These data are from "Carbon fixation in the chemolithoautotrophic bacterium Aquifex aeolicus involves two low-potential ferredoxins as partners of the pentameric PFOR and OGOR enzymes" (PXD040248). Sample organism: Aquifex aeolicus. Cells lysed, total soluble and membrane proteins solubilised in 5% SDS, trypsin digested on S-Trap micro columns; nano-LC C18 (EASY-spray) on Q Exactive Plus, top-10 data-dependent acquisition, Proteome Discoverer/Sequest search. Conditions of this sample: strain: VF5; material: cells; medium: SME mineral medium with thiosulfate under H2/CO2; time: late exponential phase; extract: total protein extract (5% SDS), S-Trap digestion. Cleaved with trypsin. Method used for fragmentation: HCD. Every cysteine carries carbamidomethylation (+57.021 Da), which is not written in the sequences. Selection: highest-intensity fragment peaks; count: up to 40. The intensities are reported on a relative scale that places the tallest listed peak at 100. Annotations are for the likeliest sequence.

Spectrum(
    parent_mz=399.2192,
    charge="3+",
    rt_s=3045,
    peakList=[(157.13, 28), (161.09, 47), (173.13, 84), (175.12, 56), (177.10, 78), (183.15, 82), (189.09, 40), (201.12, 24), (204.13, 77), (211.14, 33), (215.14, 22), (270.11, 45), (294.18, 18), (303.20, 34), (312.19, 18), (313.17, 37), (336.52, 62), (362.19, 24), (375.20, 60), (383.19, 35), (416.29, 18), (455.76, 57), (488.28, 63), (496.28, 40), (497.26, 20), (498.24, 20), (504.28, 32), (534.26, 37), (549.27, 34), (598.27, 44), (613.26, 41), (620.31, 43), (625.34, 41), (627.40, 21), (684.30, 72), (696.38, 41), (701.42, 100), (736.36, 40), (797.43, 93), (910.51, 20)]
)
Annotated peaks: a2+ (161.09); y1+ (175.12); b2+ (189.09); internal TPL-H2O (294.18); internal TPL (312.19); y5++ (313.17); y9+++ (336.52); y3+ (375.20); y8++ (455.76); y4+ (488.28); y9++ (504.28); y5+ (625.34); y6+ (696.38); y7+ (797.43); y8+ (910.51)
Match: STPLTAHIAER
ID confidence: 99%
Molecular formula: C51H86N16O17
Mass error: +0.1 ppm
Intensity explained: 38%
Protein: Bifunctional phosphoglucose/phosphomannose isomerase (aq_750, O66954)
Taxon: Aquifex aeolicus
Precursor neutral mass: 1194.636 Da